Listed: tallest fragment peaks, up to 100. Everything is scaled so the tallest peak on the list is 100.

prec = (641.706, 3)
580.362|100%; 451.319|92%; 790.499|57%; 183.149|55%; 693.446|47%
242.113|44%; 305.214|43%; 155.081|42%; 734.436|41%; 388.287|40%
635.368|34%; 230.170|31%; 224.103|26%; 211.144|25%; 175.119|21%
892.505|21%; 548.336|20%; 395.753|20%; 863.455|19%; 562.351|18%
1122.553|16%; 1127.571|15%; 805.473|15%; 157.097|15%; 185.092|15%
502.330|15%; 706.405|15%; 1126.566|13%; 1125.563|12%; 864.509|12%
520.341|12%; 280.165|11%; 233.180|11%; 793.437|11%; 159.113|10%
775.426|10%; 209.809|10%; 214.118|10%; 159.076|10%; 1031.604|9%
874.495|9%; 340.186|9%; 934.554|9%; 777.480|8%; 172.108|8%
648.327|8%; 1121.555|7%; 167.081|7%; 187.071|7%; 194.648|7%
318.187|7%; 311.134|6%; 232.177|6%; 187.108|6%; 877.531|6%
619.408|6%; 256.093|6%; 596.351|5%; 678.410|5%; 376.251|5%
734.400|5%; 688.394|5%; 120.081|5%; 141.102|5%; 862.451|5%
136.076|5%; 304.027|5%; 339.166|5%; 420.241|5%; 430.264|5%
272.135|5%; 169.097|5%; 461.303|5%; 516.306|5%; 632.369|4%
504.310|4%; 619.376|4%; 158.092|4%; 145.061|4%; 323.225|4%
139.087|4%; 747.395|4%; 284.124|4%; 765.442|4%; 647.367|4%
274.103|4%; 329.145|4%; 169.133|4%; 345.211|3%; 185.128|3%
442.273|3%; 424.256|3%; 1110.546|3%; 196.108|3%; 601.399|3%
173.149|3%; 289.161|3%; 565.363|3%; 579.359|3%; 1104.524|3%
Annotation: y1 = 451.319, y2 = 580.362, y3 = 693.446, y4 = 790.499, y4^2+ = 395.753, y5 = 877.531, y6 = 934.554, y7 = 1031.604, y7^2+ = 516.306, b2 = 187.108, b3 = 619.408, b4 = 734.436, b5 = 805.473, b6 = 892.505, y2-H2O = 562.351, y5-H2O^2+ = 430.264, b2-H2O = 169.097, b3-H2O = 601.399, b6-H2O = 874.495, a2 = 159.113, a5 = 777.480, a6 = 864.509, internal SPG-H2O = 224.103, internal SPG = 242.113, internal DAS-H2O = 256.093, internal DAS = 274.103, internal SPGS = 329.145, internal PGSP = 339.166, internal PLE = 340.186, internal K(tmtpro)DA = 619.376, internal SK(tmtpro)D = 635.368, internal SK(tmtpro)DA = 706.405, whole tag = 305.214
Likeliest peptide: VSK(tmtpro)DASPGSPLEK(tmtpro)
Match confidence: near certain
Modifications: a TMTpro tag on K3 and a TMTpro tag on K13
Calculated mass: 1922.0970 Da
Matched intensity: 52%
Protein match: Hydroxymethylglutaryl-CoA synthase, mitochondrial (Hmgcs2, P22791)
Residues: 425-437
Taxon: Rattus norvegicus

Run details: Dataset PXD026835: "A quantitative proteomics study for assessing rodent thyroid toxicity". Sample species: Rattus norvegicus. Sample details: strain: Wistar (RjHan:WI), male; material: liver; fraction: 2. The proteins were cleaved with trypsin. Tandem mass spectra were obtained on Q Exactive HF by means of HCD fragmentation.